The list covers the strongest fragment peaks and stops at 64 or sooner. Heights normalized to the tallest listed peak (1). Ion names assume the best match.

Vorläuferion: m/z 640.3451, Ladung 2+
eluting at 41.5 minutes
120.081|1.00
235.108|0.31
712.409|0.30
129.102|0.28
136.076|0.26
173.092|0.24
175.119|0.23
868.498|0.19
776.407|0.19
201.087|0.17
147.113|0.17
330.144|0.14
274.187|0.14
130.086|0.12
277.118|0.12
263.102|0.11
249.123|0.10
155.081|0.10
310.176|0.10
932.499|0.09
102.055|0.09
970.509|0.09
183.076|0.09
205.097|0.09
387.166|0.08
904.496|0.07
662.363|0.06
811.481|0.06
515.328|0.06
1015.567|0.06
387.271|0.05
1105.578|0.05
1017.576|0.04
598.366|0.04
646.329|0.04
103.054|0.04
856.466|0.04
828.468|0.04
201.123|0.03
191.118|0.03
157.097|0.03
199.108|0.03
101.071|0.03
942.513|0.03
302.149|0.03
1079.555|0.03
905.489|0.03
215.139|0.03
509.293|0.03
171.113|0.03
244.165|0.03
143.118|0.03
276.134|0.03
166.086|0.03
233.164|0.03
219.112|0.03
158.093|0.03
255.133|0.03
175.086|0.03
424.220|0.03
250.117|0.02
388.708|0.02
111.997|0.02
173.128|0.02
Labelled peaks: imm. F at 120.081; a(2) at 235.108; y(1)-H2O at 129.102; imm. Y at 136.076; y(1) at 147.113; y(1)-NH3 at 130.086; b(2) at 263.102; y(2) at 310.176; b(8) at 970.509; y(7) at 904.496; y(8) at 1017.576; b(5) at 646.329; b(7) at 856.466; a(7) at 828.468; a(8) at 942.513; y(8)++ at 509.293; y(3) at 424.220
Best hit: DFLNRPINYK
Confidence in the match: very high
Monoisotopic mass: 1278.6721 Da | Mass error: +2.8 ppm | Measured neutral mass: 1278.676 Da | Order not shown by the fragments: D1-F2, N4-R5, P6-I7

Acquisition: Biological source: Synechococcus elongatus PCC 7942 = FACHB-805. Recorded for this sample: strain: PCC 7942; material: isolated thylakoid membranes; genotype: wild type; medium: BG11; treatment: growth light (40 µmol photons m-2 s-1); time: 14 days. Proteins were digested with trypsin. Spectrometer: Q Exactive.